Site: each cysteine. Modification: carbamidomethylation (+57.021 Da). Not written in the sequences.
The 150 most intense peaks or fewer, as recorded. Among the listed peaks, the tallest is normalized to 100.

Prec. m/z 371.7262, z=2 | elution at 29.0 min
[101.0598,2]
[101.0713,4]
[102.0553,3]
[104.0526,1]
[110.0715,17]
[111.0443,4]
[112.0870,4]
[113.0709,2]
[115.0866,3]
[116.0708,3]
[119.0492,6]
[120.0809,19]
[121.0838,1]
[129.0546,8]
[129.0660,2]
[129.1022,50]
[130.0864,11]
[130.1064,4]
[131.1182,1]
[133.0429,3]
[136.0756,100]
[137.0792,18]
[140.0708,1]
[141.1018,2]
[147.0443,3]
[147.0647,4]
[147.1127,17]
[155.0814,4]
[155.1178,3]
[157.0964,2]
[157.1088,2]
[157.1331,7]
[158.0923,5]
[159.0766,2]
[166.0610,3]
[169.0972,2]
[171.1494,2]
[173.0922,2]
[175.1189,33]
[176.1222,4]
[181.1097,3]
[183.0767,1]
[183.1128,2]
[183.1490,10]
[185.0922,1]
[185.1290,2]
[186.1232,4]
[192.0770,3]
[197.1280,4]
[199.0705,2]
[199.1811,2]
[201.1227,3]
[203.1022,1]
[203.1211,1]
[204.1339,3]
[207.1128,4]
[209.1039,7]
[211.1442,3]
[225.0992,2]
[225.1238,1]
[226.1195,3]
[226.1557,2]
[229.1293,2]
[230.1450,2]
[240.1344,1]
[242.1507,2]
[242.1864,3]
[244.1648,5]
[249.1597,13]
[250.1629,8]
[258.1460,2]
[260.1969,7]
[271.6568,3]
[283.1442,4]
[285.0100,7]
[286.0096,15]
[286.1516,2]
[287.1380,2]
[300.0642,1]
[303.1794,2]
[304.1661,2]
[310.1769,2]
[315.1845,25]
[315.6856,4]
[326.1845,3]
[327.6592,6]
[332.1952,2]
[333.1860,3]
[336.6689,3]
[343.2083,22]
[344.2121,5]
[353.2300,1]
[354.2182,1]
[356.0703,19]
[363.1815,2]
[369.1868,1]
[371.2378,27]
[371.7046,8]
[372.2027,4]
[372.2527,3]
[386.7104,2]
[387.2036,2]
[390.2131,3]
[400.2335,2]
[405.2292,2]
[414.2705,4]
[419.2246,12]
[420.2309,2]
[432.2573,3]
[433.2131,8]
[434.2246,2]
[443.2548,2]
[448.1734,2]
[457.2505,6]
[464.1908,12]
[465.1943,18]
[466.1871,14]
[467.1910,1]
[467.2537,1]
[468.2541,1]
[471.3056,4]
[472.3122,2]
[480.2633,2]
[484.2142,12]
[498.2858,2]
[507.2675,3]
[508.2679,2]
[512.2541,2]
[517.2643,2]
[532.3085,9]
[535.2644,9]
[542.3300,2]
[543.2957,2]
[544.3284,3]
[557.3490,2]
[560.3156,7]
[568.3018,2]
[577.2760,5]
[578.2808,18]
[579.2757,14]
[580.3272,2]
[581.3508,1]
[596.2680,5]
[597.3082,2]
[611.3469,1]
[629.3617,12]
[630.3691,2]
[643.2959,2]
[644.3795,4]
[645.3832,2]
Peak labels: 147.11 = y1 +K; 204.13 = y2 +G; 332.20 = y3 +Q; 419.22 = y4 +S; 532.31 = y5 +I; 629.36 = y6 +P; 315.18 = y6++; 211.14 = b2 +IP; 129.10 = y1-H2O; 130.09 = y1-NH3; 186.12 = y2-H2O; 258.15 = y5-NH3++; 611.35 = y6-H2O; 183.15 = a2; 101.07 = imm Q; 130.11 = y1-H2O M+1; 315.69 = y6++ M+1; 420.23 = y4 M+1; 630.37 = y6 M+1
Match: IPISQGK
Posterior probability: 90%
Mass error: -0.9 ppm
Cleavages seen: 6 of 6
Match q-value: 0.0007
Protein: CD209 antigen-like protein B (Cd209b, Q8CJ91)
Residues: 105-111
Species: Mus musculus
Precursor neutral mass: 741.438 Da

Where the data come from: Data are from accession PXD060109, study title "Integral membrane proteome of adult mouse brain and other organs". Sample species: Mus musculus. Sample details: genotype: wild type; material: spleen; extract: integral membrane fraction (carbonate-extracted); time: adult. The protein sample was treated with trypsin for digestion.